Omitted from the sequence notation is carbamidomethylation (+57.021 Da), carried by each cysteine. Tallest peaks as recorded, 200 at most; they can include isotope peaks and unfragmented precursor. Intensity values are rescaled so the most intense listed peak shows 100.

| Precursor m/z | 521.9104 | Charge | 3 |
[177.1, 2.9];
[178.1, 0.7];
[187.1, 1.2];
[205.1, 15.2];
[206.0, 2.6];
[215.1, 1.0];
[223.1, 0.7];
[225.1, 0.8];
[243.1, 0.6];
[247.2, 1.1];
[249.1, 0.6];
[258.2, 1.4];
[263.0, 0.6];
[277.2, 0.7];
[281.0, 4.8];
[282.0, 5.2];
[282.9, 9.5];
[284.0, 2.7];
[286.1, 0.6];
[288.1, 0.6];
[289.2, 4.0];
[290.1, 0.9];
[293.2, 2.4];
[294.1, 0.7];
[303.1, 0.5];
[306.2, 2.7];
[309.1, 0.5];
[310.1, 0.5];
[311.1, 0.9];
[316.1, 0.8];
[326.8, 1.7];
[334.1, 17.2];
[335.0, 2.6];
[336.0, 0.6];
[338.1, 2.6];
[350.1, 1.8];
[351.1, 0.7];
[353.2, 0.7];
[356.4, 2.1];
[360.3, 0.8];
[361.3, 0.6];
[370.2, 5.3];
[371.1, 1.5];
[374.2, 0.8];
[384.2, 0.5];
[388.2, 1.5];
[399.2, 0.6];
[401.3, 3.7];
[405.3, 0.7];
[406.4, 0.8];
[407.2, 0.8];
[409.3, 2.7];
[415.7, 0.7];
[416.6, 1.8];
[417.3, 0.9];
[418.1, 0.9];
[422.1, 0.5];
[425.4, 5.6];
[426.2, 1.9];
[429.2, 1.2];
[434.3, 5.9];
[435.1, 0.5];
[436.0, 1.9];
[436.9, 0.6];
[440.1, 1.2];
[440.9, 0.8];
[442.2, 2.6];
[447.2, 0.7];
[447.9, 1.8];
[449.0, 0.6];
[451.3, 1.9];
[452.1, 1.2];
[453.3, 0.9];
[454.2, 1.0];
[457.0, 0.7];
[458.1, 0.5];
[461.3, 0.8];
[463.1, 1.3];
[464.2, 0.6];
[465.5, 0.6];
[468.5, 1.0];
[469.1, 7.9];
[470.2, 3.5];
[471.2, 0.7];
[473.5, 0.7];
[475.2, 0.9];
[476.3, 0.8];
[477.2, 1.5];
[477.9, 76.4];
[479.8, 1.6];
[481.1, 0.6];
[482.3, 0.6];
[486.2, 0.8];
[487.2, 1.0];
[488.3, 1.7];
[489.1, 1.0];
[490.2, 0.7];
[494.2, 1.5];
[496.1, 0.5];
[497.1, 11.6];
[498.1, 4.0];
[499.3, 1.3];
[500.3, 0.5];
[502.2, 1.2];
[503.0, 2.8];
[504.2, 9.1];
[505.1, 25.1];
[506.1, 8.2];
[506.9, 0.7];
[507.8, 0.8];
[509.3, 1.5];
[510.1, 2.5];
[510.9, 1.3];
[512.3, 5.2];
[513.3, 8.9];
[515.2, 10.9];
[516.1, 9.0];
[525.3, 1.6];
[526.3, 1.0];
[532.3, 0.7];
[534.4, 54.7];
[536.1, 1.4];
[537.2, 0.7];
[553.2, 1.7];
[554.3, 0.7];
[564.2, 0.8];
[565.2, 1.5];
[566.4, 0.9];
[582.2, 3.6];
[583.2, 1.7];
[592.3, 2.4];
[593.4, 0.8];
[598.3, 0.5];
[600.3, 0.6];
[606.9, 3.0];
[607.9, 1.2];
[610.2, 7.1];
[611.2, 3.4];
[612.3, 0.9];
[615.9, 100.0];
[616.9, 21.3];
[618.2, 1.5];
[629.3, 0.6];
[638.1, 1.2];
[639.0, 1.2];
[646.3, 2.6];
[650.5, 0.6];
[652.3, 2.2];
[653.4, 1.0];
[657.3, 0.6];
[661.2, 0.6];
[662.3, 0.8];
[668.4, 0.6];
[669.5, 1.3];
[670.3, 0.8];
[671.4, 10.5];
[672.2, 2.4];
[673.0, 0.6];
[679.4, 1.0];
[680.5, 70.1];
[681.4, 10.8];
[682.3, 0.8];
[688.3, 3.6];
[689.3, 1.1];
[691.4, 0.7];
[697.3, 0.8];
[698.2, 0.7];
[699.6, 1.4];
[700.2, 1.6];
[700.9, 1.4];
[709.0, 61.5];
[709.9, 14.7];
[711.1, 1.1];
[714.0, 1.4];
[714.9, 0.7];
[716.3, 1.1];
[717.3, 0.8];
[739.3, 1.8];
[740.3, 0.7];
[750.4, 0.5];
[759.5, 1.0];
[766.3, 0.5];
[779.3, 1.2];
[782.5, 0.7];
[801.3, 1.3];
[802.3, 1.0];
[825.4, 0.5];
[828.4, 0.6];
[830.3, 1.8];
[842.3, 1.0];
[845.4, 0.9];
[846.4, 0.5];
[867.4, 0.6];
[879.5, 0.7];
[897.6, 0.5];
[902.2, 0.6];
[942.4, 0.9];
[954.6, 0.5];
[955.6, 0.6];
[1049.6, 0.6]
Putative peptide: FGEYLSQSHPENR
Confidence in the match: 99%
PTMs: none
Chemical formula: C68H98N20O23
Calculated monoisotopic mass: 1562.7114 Da
Matched intensity: 58%
Bond coverage: 10 of 12
Peptide ends: one end was not made by the enzyme
Order not shown by the fragments: P10-E11, N12-R13
Fragment assignments:
177.1 a2
205.1 b2
289.2 y2
334.1 b3
370.2 y6 2+
434.3 y7 2+
477.9 y8 2+
497.1 b4
498.1 b4 M+1
515.2 y4
534.4 y9 2+
610.2 b5
611.2 b5 M+1
615.9 y10 2+
652.3 y5
653.4 y5 M+1
671.4 y11-H2O 2+
680.5 y11 2+
709.0 y12 2+

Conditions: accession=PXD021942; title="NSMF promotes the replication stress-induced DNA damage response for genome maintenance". The sample material stems from Homo sapiens. Sample conditions: strain: HEK293T; material: cell lysate; extract: FLAG-M2 immunoprecipitation, in-gel digest. Digestion protease: trypsin. Run on Orbitrap Fusion Lumos, fragmented with CID. Expect fragment mass errors of up to 0.5 m/z.